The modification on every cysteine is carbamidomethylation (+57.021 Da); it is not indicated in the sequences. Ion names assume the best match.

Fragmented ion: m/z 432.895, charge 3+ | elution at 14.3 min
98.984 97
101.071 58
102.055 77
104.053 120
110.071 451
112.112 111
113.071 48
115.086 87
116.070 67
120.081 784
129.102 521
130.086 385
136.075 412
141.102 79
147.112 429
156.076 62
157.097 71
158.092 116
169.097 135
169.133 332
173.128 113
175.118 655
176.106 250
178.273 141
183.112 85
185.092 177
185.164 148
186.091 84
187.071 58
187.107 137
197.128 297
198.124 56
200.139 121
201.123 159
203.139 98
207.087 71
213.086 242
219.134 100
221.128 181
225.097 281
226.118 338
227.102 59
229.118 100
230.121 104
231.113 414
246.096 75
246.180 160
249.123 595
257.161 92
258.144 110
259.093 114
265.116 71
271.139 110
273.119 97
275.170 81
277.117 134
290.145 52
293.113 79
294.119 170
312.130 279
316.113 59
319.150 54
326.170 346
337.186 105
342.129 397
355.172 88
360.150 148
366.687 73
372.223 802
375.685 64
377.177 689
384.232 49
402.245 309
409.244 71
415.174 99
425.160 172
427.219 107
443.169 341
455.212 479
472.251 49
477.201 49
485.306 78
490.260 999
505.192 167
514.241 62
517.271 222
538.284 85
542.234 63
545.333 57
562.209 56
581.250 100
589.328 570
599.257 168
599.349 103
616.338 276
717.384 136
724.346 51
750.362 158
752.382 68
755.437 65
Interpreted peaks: 147.11 = y1, 275.17 = y2, 372.22 = y3, 485.31 = y4, 599.35 = y5, 755.44 = y7, 225.10 = b2, 312.13 = b3, 443.17 = b4, 542.23 = b5, 599.26 = b6, 129.10 = y1-H2O, 130.09 = y1-NH3, 257.16 = y2-H2O, 258.14 = y2-NH3, 207.09 = b2-H2O, 294.12 = b3-H2O, 425.16 = b4-H2O, 581.25 = b6-H2O, 415.17 = a4, 514.24 = a5, 427.22 = parent-NH3+++, 271.14 = int GVN, 101.07 = immonium Q, 104.05 = immonium M, 110.07 = immonium H
Putative peptide: HSSMVGVNLPQK
P(correct): 99%
Not ruled out: none close
Formula: C55H93N17O17S
Calculated mass: 1295.6656 Da
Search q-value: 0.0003
Protein match: Phosphoglycerate kinase 1 (PGK1, P00558)
Protein positions: 173-184
Taxon: Homo sapiens
Precursor neutral mass: 1295.663 Da

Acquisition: Sample organism: Homo sapiens. Conditions of this sample: material: conditioned medium; strain: follower subpopulation. Digestion of the proteins employed trypsin. Fragmentation: HCD; instrument: Thermo Orbitrap Fusion Lumos Tribrid.